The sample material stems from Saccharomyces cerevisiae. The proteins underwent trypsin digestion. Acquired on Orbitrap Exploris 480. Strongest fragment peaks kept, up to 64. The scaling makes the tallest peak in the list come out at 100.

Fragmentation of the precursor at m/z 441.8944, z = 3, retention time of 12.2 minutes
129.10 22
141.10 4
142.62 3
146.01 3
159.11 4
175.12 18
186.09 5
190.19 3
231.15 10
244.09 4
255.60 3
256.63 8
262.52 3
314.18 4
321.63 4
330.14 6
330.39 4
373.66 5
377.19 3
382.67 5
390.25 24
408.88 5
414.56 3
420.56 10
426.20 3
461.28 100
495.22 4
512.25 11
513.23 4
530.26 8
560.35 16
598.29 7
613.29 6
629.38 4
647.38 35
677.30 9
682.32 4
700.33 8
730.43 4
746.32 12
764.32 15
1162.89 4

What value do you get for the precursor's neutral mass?
1322.661 Da, from (m/z − 1.00728) × 3.

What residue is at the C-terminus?
Arginine, i.e. R.

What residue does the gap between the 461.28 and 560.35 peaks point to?
Here the gap is 99.07, a match for valine (V) with its residue mass of 99.07.

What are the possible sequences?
{"KANESM[Oxidation]SVASKR": "confident, 99%"}

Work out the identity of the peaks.
y1+ 175.12, internal AN 186.09, y4++ 231.15, internal NE 244.09, b5-H2O++ 256.63, b3+ 314.18, b6-H2O++ 330.14, b7-H2O++ 373.66, b7++ 382.67, y3+ 390.25, precursor-CH4SO+++ 420.56, b4-NH3+ 426.20, y4+ 461.28, b5-H2O+ 512.25, b5-NH3+ 513.23, b5+ 530.26, y5+ 560.35, y11++ 598.29, b6-CH4SO+ 613.29, y6-H2O+ 629.38, y6+ 647.38, b6+ 677.30, b7-CH4SO+ 700.33, y7-CH4SO+ 730.43, b7-H2O+ 746.32, b7+ 764.32